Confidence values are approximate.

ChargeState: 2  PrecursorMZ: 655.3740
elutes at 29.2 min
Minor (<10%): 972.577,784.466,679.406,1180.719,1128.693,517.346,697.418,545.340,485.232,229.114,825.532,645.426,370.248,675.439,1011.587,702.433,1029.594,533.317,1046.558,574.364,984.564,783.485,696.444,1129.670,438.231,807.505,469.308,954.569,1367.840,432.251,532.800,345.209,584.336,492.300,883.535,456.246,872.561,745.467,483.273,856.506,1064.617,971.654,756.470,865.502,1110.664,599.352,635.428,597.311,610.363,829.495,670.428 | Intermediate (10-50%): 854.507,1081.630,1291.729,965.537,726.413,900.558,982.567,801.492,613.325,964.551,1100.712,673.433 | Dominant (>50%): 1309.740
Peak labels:
y4: 485.232
y5 +K: 613.325
y6 +L: 726.413
y7 +K: 854.507
y8 +Q: 982.567
y9 +V: 1081.630
y10 +V: 1180.719
b2 +EV: 229.114
b4 +VQ: 456.246
b5 +K: 584.336
b6 +L: 697.418
b7 +K: 825.532
b8 +F: 972.577
b9 +G: 1029.594
b10 +V: 1128.693
y8-NH3: 965.537
y8-NH3++: 483.273
y9-NH3: 1064.617
y9-NH3++: 532.800
b4-H2O: 438.231
b6-H2O: 679.406
b7-H2O: 807.505
b8-H2O: 954.569
b9-H2O: 1011.587
b10-H2O: 1110.664
p: 1309.740
QKL internal: 370.248
KFGV internal: 432.251
VQKL internal: 469.308
KLKF internal: 517.346
Interpretation: EVVQKLKFGVY
Certainty: 0.99
Modified residues: none; Molecular formula: C63H100N14O16; Error: -8.2 ppm; Matched intensity: 65%; Bond coverage: 10 of 10; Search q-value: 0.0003

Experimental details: The origin of the sample is Homo sapiens. Sample details: material: pleural effusion cells; clinical group: epithelioid malignant pleural mesothelioma; extract: HLA class I peptides (W6/32 immunoprecipitation). Which protease was used? None; the peptides were measured undigested. Mass spectrometer used: Bruker Daltonics timsTOF series.